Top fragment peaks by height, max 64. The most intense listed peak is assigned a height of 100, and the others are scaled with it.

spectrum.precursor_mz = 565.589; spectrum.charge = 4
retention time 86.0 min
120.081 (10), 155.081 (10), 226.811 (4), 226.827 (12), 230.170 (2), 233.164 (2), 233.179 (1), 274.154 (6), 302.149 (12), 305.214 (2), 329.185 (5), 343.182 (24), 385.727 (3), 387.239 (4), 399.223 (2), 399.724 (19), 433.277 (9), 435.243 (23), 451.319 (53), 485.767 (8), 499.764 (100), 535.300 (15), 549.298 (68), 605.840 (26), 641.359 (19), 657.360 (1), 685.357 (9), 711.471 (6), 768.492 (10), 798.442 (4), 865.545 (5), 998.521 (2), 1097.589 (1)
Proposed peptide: (+304.21)-NEHIAEVLALPGFIK(+304.21)
Conf.: 0.99
Molecular formula: C93[13C]14H173N21[15N]4O27; Share of listed intensity explained: 87%; Bond coverage: 11 of 14; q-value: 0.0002; From protein: DUF4286 domain-containing protein (Bd0698, Q6MPZ0); Residues: 24-38; Residues whose order the peaks leave open: N1-H3, F13-I14
Assignments: 499.76 b6^2, 549.30 b7^2, 451.32 y1, 605.84 b8^2, 343.18 b3^2, 435.24 b5^2, 641.36 b9^2, 399.72 b4^2, 302.15 int PGF, 768.49 y4, 120.08 imm F, 155.08 int PG, 685.36 b3, 433.28 y5^2, 711.47 y3, 865.55 y5, 798.44 b4, 998.52 b6, 305.21 intact tag, 1097.59 b7, 657.36 a3

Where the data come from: In terms of species, the sample is from Bdellovibrio bacteriovorus HD100. The study measures the proteome of the predatory bacterium Bdellovibrio bacteriovorus HD100 across its whole predatory life cycle on Escherichia coli K-12 MG1655 prey, sampling from 15 min to 7 h after mixing, plus attack-phase predator and prey-only controls. Each biological replicate (five in total) was TMTpro 18-plex labelled with a pooled reference, then fractionated at high pH before LC-MS/MS. The sample: strain: HD100 and K-12 MG1655; material: cell pellet; genotype: wild type; medium: Ca/HEPES buffer. Enzyme used for proteolysis: trypsin. The spectra were recorded on Orbitrap Fusion Lumos.